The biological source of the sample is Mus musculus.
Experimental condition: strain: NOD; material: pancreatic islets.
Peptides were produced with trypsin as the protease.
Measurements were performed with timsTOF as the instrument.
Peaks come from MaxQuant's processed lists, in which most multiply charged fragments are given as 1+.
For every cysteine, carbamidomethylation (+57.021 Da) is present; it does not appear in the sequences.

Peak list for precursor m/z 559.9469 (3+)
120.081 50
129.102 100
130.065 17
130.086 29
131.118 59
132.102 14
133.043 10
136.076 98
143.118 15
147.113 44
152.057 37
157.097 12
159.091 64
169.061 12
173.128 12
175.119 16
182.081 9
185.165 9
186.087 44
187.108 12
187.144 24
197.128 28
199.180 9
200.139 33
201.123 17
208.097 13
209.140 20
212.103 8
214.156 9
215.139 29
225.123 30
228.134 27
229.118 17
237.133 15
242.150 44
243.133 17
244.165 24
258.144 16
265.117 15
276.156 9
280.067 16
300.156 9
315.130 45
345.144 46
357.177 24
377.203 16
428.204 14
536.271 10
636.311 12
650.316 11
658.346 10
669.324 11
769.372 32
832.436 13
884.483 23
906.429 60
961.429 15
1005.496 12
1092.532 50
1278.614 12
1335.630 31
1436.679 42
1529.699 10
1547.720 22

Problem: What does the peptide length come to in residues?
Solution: Number of residues: 14.

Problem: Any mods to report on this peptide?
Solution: The answer is no.

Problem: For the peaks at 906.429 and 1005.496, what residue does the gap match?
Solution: It works out to 99.067, which fits valine (V) (residue mass 99.068).

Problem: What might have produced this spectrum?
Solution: LQTGWSVHTYQTEK
Conf.: high

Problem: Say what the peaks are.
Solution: y1-H2O at 129.102, imm. Y at 136.076, imm. W at 159.091, y7 at 906.429, y9 at 1092.532, b2 at 242.150, y1 at 147.113, y12 at 1436.679, y6 at 769.372, y11 at 1335.630, b2-NH3 at 225.123, y1-NH3 at 130.086, y13-NH3 at 1547.720, y3 at 377.203, y2-H2O at 258.144, y10 at 1278.614, y8 at 1005.496, y5-H2O at 650.316, a2 at 214.156, y2 at 276.156